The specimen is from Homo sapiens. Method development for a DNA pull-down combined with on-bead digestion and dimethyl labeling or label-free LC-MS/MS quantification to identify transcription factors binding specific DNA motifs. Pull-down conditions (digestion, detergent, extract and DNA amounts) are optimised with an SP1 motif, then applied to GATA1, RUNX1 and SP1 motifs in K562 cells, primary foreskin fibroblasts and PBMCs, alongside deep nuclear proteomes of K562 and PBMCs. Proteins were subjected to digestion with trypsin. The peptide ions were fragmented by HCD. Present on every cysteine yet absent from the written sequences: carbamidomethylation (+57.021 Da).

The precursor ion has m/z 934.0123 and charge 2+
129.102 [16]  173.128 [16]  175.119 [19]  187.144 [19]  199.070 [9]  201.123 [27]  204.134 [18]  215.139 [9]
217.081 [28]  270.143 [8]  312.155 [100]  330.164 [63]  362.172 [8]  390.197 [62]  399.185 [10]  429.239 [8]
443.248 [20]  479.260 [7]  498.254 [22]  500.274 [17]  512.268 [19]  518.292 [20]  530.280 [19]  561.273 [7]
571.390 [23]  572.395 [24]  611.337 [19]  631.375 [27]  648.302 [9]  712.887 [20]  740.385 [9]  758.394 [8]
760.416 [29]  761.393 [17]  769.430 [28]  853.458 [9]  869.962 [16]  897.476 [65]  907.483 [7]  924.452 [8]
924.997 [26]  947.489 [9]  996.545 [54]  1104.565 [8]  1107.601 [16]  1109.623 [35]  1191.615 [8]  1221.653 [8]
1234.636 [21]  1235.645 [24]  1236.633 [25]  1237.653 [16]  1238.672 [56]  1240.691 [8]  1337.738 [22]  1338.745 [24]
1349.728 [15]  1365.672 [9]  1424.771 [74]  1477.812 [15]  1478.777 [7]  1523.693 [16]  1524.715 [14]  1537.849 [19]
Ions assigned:
204.134  y2
390.197  y4
518.292  y5
631.375  y6
760.416  y7
897.476  y8
996.545  y9
1109.623  y10
1238.672  y11
1337.738  y12
1424.771  y13
712.887  y13^2
1537.849  y14
769.430  y14^2
217.081  b2
330.164  b3
443.248  b4
530.280  b5
758.394  b7
1107.601  b10
1236.633  b11
1349.728  b12
1477.812  b13
129.102  y1-18
1221.653  y11-17
199.070  b2-18
312.155  b3-18
512.268  b5-18
611.337  b6-18
740.385  b7-18
853.458  b8-18
924.997  prec-18^2
173.128  internal-LS-28
187.144  internal-TL-28
201.123  internal-LS
215.139  internal-TL
479.260  internal-EIVH
1338.745  y12 iso1
Top candidate: DTLLSVEIVHELKGEGK
Estimated probability: 0.99
Modifications: none
Theoretical neutral mass: 1866.0098 Da
Share of listed intensity explained: 75%
From protein: Cap-specific mRNA (nucleoside-2'-O-)-methyltransferase 1 (CMTR1, Q8N1G2)
Position in protein: 634-650
Residues the ladder does not order: D1-T2, G14-E15, G16-K17